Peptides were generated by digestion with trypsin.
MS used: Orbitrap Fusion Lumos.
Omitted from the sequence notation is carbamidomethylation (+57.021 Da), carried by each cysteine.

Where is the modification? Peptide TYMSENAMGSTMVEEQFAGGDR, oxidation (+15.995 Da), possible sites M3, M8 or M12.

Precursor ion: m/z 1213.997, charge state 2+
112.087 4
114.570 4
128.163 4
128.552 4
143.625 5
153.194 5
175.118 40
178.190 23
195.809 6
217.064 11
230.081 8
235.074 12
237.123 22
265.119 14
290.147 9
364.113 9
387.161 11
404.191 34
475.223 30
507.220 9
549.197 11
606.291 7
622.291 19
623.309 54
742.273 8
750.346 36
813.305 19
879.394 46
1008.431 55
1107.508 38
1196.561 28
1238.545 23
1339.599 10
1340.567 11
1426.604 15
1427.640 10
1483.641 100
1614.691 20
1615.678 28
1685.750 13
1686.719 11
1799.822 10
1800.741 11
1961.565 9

M3 bears the modification, and the peptide is TYM(ox)SENAMGSTMVEEQFAGGDR. Take b7 at 813.305, y15 at 1614.691 and y16 at 1685.750: this evidence fits M3 and not M8. y11 at 1238.545, y14 at 1483.641 and y15 at 1614.691 can be explained by M3 but not by M12.

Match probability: 99%
Peak assignments: 112.087 immonium R-NH3, 175.118 y1, 217.064 int. M(ox)S-H2O, 235.074 int. M(ox)S, 237.123 a2, 265.119 b2, 290.147 y2, 387.161 y4-NH3, 404.191 y4, 475.223 y5, 622.291 y6, 742.273 b6, 750.346 y7, 813.305 b7, 879.394 y8, 1008.431 y9, 1107.508 y10, 1238.545 y11, 1339.599 y12, 1426.604 y13, 1483.641 y14, 1614.691 y15, 1685.750 y16